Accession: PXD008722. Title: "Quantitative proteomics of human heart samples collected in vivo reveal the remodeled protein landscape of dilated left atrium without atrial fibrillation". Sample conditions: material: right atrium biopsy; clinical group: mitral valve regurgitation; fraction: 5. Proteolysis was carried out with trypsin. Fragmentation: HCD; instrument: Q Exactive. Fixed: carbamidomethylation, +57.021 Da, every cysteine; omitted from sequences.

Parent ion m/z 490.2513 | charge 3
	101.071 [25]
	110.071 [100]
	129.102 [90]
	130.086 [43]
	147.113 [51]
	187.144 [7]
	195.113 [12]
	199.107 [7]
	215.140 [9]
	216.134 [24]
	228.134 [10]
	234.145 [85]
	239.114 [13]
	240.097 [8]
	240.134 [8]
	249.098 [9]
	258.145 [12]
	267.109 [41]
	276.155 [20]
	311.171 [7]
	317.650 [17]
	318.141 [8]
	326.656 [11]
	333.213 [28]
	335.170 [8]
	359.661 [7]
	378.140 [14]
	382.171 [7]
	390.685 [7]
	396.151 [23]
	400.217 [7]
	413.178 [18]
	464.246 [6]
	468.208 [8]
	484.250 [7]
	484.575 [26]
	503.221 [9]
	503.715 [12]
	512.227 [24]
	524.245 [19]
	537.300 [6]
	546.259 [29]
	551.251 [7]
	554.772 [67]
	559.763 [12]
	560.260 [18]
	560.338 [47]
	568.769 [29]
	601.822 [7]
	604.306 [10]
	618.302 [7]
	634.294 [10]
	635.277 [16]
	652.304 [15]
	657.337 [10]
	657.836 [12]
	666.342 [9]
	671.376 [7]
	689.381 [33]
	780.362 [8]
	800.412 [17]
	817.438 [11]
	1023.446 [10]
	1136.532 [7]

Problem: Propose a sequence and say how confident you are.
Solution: HEEKQQEGGIVSK
Reliability: almost certain, 99%
Runners-up: none in contention

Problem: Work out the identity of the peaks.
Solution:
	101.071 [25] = Q immonium
	110.071 [100] = H immonium
	129.102 [90] = y1-H2O
	130.086 [43] = y1-NH3
	147.113 [51] = y1
	187.144 [7] = unknown
	195.113 [12] = unknown
	199.107 [7] = unknown
	215.140 [9] = y4-NH3²⁺
	216.134 [24] = y2-H2O
	228.134 [10] = int(GGI)
	234.145 [85] = y2
	239.114 [13] = a2
	240.097 [8] = unknown
	240.134 [8] = int(EK-H2O)
	249.098 [9] = b2-H2O
	258.145 [12] = int(EK)
	267.109 [41] = b2
	276.155 [20] = unknown
	311.171 [7] = unknown
	317.650 [17] = b5-H2O²⁺
	318.141 [8] = b5-NH3²⁺
	326.656 [11] = b5²⁺
	333.213 [28] = y3
	335.170 [8] = unknown
	359.661 [7] = unknown
	378.140 [14] = b3-H2O
	382.171 [7] = b6-NH3²⁺
	390.685 [7] = b6²⁺
	396.151 [23] = b3
	400.217 [7] = y8-H2O²⁺
	413.178 [18] = unknown
	464.246 [6] = y9-H2O²⁺
	468.208 [8] = unknown
	484.250 [7] = p-H2O³⁺
	484.575 [26] = p-NH3³⁺
	503.221 [9] = b9-H2O²⁺
	503.715 [12] = b9-NH3²⁺
	512.227 [24] = b9²⁺
	524.245 [19] = b4
	537.300 [6] = y10²⁺
	546.259 [29] = unknown
	551.251 [7] = unknown
	554.772 [67] = unknown
	559.763 [12] = b10-H2O²⁺
	560.260 [18] = b10-NH3²⁺
	560.338 [47] = y6
	568.769 [29] = b10²⁺
	601.822 [7] = y11²⁺
	604.306 [10] = unknown
	618.302 [7] = b11²⁺
	634.294 [10] = b5-H2O
	635.277 [16] = b5-NH3
	652.304 [15] = b5
	657.337 [10] = y12-H2O²⁺
	657.836 [12] = y12-H2O²⁺ 13C
	666.342 [9] = y12²⁺
	671.376 [7] = y7-H2O
	689.381 [33] = y7
	780.362 [8] = b6
	800.412 [17] = y8-NH3
	817.438 [11] = y8
	1023.446 [10] = b9
	1136.532 [7] = b10